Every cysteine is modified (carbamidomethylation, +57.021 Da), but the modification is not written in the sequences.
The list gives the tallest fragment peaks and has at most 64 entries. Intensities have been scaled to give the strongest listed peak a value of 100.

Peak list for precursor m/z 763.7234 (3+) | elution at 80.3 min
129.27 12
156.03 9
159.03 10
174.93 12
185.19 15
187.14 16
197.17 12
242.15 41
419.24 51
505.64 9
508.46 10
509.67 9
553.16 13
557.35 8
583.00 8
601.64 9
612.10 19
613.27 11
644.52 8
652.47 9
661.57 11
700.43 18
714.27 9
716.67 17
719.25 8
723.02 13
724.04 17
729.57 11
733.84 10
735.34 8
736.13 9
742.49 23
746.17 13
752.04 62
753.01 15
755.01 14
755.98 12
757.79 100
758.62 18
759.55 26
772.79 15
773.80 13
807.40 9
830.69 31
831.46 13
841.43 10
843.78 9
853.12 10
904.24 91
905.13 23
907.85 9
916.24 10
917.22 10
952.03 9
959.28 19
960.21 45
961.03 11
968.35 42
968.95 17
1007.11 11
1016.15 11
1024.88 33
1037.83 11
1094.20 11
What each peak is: 174.93 is y1 | 242.15 is b3 | 419.24 is y3 | 716.67 is y12++ or y18+++ | 772.79 is y13++ | 830.69 is y14++ | 841.43 is b8-NH3 | 904.24 is y15++ | 968.35 is y16++ | 1024.88 is y17++
ID: AAVIQFDIERPSGEIEDPFR (very strong)
Mods: none | Calculated monoisotopic mass: 2288.1437 Da | Explained intensity: 29% | Bonds covered: 7 of 19 | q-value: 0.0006 | Residues the ladder does not order: A1-V3, I8-D17, P18-F19

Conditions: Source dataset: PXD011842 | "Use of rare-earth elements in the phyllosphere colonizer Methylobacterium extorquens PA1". Organism: Methylorubrum extorquens PA1. Sample conditions: strain: PA1; material: bacterial cells; setting: in planta (Arabidopsis thaliana phyllosphere). The digesting enzyme was trypsin. The mass spectrometer used was Orbitrap Fusion, with HCD as the fragmentation method. Fragments were measured at unit resolution, so match them within 0.5 m/z.